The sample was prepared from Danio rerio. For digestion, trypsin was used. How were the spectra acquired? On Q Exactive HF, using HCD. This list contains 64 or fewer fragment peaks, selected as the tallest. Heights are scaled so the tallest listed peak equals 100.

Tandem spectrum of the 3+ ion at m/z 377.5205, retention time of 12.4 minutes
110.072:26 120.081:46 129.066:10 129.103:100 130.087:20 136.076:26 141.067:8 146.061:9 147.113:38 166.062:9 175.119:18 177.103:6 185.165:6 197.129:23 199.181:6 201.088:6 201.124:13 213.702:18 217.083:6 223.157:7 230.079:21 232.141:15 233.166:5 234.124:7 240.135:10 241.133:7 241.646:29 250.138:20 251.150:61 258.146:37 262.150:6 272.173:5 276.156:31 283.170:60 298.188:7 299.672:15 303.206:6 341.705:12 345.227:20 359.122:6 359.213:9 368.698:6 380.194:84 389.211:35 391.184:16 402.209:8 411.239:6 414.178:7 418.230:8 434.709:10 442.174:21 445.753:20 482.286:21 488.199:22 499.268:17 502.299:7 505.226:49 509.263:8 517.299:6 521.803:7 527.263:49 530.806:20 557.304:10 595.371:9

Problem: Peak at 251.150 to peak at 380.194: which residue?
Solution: Gap of 129.044 observed, consistent with residue mass 129.043 for glutamate (E).

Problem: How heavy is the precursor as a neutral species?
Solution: The m/z less the proton mass (1.00728), all multiplied by 3, is 1129.540 Da.

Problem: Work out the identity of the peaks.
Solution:
110.072 H immonium
120.081 F immonium
129.103 y1-H2O
130.087 y1-NH3
147.113 y1
223.157 a2
251.150 b2
258.146 y2-H2O
276.156 y2
359.122 int. NDE
380.194 b3
391.184 y3
414.178 int. HEF
488.199 y4-NH3
499.268 a4
505.226 y4
527.263 b4

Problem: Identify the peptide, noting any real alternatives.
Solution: LHEFVNDEK (99%)

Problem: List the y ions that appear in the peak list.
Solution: y1, y2, y3 and y4.